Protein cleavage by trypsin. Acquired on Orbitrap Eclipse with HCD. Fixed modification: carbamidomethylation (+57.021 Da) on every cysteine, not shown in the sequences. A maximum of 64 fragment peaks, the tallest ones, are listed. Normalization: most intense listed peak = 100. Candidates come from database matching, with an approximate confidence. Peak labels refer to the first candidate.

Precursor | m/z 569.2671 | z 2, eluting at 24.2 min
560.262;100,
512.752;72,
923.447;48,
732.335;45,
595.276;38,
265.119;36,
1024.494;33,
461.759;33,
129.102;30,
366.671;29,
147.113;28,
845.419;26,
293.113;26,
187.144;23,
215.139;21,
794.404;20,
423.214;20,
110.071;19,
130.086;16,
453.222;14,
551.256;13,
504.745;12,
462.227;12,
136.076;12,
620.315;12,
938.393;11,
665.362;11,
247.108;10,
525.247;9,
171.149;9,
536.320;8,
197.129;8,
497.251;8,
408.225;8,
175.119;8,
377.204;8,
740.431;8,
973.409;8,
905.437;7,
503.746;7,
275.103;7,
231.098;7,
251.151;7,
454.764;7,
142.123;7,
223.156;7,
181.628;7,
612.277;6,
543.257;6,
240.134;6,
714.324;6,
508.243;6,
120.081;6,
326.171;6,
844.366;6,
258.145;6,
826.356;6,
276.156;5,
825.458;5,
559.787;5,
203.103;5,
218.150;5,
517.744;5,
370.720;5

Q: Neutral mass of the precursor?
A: Subtract 1.00728 from the m/z and multiply the result by 2: 1136.520 Da.

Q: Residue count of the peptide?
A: It has 9 residues.

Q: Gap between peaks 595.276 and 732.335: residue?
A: Between the peaks lies a gap of 137.059, matching histidine (H), for which the residue mass is 137.059.

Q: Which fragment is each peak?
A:
y1: 147.11
y2: 276.16
y3: 377.20
y4: 508.24
y5: 595.28
y6: 732.34
y6++: 366.67
y7: 845.42
y7++: 423.21
y8++: 504.75
b2: 293.11
b4: 543.26
y1-H2O: 129.10
y1-NH3: 130.09
y2-H2O: 258.15
y6-H2O: 714.32
b2-H2O: 275.10
b4-H2O: 525.25
b5-H2O: 612.28
b7-H2O: 844.37
b8-H2O: 973.41
a2: 265.12
precursor-H2O++: 560.26
internal TE-CO: 203.10
internal LH-CO: 223.16
internal TE: 231.10
internal LH: 251.15
H immonium: 110.07
Y immonium: 136.08

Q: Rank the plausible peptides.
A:
- EYLHSMTEK [0.99]

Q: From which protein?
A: Succinate dehydrogenase assembly factor 2, mitochondrial (Sdhaf2, A0A8C2MKQ9), residues 90 to 98.